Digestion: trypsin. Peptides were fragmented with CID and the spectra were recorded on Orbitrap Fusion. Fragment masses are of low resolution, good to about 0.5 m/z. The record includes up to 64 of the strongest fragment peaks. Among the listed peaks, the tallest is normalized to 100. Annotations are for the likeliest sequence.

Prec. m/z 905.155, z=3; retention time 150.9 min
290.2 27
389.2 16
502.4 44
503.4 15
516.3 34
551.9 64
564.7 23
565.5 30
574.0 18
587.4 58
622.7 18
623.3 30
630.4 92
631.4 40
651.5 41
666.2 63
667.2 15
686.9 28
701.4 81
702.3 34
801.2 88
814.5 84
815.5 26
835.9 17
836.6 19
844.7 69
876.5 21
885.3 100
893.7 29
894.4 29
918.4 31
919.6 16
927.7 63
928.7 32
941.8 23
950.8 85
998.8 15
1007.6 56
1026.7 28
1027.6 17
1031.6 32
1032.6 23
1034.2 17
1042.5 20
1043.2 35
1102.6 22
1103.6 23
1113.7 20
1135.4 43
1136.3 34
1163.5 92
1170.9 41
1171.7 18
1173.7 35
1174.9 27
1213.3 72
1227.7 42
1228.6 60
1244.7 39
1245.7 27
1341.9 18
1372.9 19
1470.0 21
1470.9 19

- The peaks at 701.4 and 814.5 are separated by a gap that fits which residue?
  The gap comes to 113.1. The residue that fits is leucine or isoleucine (L/I), residue mass 113.1.

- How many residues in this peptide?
  Number of residues: 25.

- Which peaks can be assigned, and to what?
  y2+ (290.2), y3+ (389.2), y4+ (502.4), y5+ (630.4), y6+ (701.4), y7+ (814.5), y8+ (927.7), y9+ (1026.7), y10+ (1113.7), y11+ (1227.7), y12+ (1341.9), y14+ (1470.0), b7+ (918.4), b8+ (1031.6), b9+ (1102.6), b10+ (1173.7), b11+ (1244.7), b12++ (651.5), b13+ (1372.9), b13++ (686.9), b15++ (801.2), b16++ (844.7), b17++ (894.4), b18++ (950.8), b20++ (1042.5), b22++ (1163.5), b17-H2O++ (885.3), b18-H2O++ (941.8), y5+ isotope (631.4), y6+ isotope (702.3), y7+ isotope (815.5), b7+ isotope (919.6), y8+ isotope (928.7), y9+ isotope (1027.6), b8+ isotope (1032.6), b10+ isotope (1174.9), b11+ isotope (1245.7), y14+ isotope (1470.9)

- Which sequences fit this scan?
  * (tmt)-WSADGTAIAAAGANNSVILAQLVDR: 99%

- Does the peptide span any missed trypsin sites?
  Count: 0.

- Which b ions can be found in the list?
  b7, b8, b9, b10, b11, b12, b13, b15, b16, b17, b18, b20 and b22.

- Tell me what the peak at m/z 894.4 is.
  The identity of the m/z 894.4 peak is b17++: the first 17 residues (WSADGTAIAAAGANNSV), charge 2+.

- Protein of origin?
  Intraflagellar transport protein 80 (PAPYR_3950, A0ABQ8UN38), residues 330 to 354.